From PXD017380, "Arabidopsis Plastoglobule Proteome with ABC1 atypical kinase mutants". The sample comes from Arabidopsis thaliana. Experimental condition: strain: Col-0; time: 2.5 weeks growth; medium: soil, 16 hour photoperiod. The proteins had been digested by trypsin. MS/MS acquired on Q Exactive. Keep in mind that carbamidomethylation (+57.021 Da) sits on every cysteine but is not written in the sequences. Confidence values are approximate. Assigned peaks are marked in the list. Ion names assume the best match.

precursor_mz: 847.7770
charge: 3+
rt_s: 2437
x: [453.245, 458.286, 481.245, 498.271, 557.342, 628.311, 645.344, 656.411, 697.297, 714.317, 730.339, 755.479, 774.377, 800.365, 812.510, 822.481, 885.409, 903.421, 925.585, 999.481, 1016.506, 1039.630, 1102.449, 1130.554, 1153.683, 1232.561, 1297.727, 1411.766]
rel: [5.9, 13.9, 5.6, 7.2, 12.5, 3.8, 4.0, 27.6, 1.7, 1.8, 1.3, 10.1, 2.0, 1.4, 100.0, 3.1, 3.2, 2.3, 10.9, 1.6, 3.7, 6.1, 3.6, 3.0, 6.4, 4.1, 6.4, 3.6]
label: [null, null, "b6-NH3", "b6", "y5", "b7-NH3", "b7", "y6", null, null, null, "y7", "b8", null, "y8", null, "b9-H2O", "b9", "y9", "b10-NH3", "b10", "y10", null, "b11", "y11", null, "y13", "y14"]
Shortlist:
* AGANALFEELNNGSNNIGVVVSPVR [confident]
Elemental formula: C109H177N33O37
Theoretical neutral mass: 2540.2983 Da
Precursor mass error: +4.3 ppm
Cleavages seen: 14 of 24
Observed mass: 2540.309 Da
Residues the ladder does not order: A1-L6, G13-S14, V21-R25